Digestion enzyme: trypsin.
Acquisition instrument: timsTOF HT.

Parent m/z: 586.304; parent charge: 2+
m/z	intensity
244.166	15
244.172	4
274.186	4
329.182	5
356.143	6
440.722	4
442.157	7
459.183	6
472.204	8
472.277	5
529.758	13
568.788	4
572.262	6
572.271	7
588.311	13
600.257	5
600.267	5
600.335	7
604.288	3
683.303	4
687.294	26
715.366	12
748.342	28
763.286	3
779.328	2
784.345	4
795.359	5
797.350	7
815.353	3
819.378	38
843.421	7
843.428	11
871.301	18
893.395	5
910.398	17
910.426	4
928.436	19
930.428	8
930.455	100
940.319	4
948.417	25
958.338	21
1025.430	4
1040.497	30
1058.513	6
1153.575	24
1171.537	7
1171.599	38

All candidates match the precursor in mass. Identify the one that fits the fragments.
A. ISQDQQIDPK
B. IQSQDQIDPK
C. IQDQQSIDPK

Final answer: B, IQSQDQIDPK. Count the b and y ions that match: 9 for A, 11 for B and 6 for C.

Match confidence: 0.99
Marked peaks: 930.46 is y8; 1171.60 is precursor; 1040.50 is y9-H2O; 928.44 is b8; 244.17 is y2; 529.76 is y9++; 715.37 is y6; 472.20 is internal DQID; 600.34 is y5; 572.27 is b5; 843.42 is y7; 1058.51 is y9; 459.18 is internal QSQD; 472.28 is y4; 329.18 is b3; 683.30 is b6-NH3; 910.43 is b8-H2O